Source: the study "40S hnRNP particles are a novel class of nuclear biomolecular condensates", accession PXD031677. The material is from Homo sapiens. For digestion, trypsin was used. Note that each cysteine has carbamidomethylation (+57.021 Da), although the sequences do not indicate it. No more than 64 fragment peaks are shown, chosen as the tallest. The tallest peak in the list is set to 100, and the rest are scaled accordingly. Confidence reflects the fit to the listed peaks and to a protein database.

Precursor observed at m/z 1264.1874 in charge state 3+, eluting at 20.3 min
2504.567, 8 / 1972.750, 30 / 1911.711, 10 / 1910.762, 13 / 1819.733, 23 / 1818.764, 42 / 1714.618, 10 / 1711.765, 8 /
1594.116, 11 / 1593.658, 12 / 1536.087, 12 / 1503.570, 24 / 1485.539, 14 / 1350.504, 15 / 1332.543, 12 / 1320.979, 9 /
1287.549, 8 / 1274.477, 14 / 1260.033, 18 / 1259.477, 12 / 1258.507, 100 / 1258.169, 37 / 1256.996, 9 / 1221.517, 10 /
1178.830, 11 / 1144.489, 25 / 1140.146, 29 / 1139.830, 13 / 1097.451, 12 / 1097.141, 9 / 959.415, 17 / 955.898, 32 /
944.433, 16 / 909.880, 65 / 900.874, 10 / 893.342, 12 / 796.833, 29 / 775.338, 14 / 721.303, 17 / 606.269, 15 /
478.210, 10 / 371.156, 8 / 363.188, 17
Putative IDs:
* EEDEPEERSGDETPGSEVPGDKAAEEQGDDQDSEK [0.90]
Modified residues: none
Formula: C149H228N42O74
Monoisotopic mass: 3789.5369 Da
Precursor mass error: +0.9 ppm
Peak identities: 363.188 -> y3; 371.156 -> int(PGSE); 478.210 -> y4; 606.269 -> y5; 721.303 -> y6; 775.338 -> y14++; 893.342 -> y8; 900.874 -> y17-H2O++; 909.880 -> y17++; 959.415 -> y18++; 1144.489 -> y22++; 1258.169 -> precursor-H2O+++; 1258.507 -> precursor-NH3+++; 1332.543 -> y12-H2O; 1350.504 -> y12; 1485.539 -> b13-H2O; 1503.570 -> b13; 1818.764 -> y17; 1972.750 -> b18